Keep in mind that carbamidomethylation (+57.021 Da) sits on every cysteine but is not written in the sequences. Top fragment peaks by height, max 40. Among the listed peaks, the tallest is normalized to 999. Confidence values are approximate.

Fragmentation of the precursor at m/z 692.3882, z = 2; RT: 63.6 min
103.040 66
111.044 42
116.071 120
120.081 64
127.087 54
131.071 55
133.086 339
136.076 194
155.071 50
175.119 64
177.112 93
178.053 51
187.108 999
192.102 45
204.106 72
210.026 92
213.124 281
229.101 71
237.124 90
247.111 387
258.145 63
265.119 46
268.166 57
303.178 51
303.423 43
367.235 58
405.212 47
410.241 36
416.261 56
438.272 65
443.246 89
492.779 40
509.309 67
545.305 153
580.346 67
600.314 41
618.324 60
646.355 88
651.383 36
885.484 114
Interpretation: FGVTAAAPVAVAAAPA [0.90]
Formula: C64H102N16O18
Calculated mass: 1382.7558 Da
Bonds covered: 5 of 15
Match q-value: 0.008
Protein match: Multifunctional fusion protein (rplJL, A0A0S4KU30)
Protein's organism: Candidatus Nitrospira
Precursor neutral mass: 1382.762 Da
Peptide ends: one end was not made by the enzyme
Labelled peaks:
187.108	y2 +PA
258.145	y3 +A
405.212	b4
618.324	b7 +AAA
885.484	b10 +PVA
600.314	b7-H2O
268.166	int APV
367.235	int PVAV
438.272	int PVAVA
509.309	int PVAVAA
120.081	immonium F

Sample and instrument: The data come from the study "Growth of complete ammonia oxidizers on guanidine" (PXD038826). Origin (species): Candidatus Nitrospira inopinata. Protein cleavage by trypsin. Instrument = Q Exactive HF; fragmentation = HCD.